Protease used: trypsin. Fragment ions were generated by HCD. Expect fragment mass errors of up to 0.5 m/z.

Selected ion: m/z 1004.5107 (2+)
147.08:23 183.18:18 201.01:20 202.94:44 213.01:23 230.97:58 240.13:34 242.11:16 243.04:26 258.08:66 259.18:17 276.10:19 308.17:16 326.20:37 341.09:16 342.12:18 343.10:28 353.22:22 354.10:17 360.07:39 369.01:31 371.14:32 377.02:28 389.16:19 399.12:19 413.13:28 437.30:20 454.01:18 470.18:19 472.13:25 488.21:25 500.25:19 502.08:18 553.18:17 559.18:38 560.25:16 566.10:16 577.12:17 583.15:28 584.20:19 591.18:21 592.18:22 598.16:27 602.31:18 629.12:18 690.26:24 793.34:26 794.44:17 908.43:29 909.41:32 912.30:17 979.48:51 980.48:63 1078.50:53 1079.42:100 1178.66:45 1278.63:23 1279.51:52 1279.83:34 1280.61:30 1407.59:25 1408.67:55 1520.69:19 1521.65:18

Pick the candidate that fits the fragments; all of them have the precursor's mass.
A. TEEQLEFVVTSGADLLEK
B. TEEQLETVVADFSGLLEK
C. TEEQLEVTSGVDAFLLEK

Answer: B (TEEQLETVVADFSGLLEK). Matches (b and y ions) = 11 for A, 15 for B and 11 for C.

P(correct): 99%
Annotated peaks: 258.08 (y2-H2O), 230.97 (b2), 1078.50 (y10), 979.48 (y9), 202.94 (a2), 360.07 (b3), 559.18 (y5), 371.14 (y3-H2O), 908.43 (y8), 583.15 (b5-H2O), 343.10 (b3-NH3), 793.34 (y7), 1407.59 (y13), 488.21 (b4), 1278.63 (y12), 147.08 (y1), 213.01 (b2-H2O), 470.18 (b4-H2O), 1520.69 (y14), 276.10 (y2), 389.16 (y3), 342.12 (b3-H2O), 1521.65 (y14 isotope), 794.44 (y7 isotope), 912.30 (b8-H2O), 560.25 (y5 isotope)